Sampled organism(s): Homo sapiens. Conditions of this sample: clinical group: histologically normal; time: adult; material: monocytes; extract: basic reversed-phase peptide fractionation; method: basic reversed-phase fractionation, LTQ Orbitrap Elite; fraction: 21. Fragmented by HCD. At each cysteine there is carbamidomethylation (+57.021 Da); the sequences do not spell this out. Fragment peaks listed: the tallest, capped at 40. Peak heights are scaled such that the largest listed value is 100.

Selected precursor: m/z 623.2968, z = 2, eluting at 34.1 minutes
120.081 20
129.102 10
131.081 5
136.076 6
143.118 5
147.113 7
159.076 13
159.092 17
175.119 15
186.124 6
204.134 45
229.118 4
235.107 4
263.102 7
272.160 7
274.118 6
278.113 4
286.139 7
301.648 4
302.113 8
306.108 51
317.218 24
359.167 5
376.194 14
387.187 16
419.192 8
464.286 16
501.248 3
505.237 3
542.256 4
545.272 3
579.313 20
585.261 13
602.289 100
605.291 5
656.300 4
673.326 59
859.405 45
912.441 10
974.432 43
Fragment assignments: y1 175.119, y3 376.194, y4 505.237, y5 602.289, y5(2+) 301.648, y6 673.326, y7 859.405, y8 974.432, b2 159.076, b3 272.160, b4 387.187, y3-NH3 359.167, y5-NH3 585.261, y6-NH3 656.300, a2 131.081, ID internal 229.118, DW-CO internal 274.118, GID internal 286.139, DW internal 302.113, imm. W 159.092
Top candidate: TGIDWAPESNR
ID confidence: 0.99
Not ruled out: nothing close
Molecular formula: C53H80N16O19
Monoisotopic mass: 1244.5786 Da
Matched intensity: 60%
Bonds covered: 8 of 10
Protein's organism: Homo sapiens
Order not shown by the fragments: T1-G2, S9-N10